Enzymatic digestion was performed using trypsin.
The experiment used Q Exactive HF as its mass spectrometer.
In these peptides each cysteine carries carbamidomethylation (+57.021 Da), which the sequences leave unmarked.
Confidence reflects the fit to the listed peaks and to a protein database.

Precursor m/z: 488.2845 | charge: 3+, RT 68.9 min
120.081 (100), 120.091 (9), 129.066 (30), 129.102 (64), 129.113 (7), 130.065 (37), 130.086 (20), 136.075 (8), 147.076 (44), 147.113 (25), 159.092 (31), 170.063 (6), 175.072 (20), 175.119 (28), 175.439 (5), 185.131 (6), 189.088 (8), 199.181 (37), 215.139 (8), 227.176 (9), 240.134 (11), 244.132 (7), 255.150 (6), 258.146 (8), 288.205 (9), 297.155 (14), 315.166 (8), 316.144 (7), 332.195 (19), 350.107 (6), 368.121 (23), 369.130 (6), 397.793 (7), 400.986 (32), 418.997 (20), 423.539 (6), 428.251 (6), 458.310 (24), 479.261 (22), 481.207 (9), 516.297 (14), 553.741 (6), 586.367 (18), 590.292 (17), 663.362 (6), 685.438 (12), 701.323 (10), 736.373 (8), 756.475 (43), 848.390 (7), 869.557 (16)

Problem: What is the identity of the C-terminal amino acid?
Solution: It is arginine (R).

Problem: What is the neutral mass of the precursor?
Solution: The m/z less the proton mass (1.00728), all multiplied by 3, is 1461.832 Da.

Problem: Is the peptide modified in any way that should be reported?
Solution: No.

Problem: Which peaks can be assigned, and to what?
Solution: 129.113 [R immonium], 175.119 [y1], 199.181 [a2], 227.176 [b2], 288.205 [y2], 368.121 [DDH internal], 458.310 [y4], 481.207 [IDDH internal], 586.367 [y5], 685.438 [y6], 756.475 [y7], 869.557 [y8]

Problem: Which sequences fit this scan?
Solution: LIDDHLAVQGIIR
Certainty: almost certain, 99%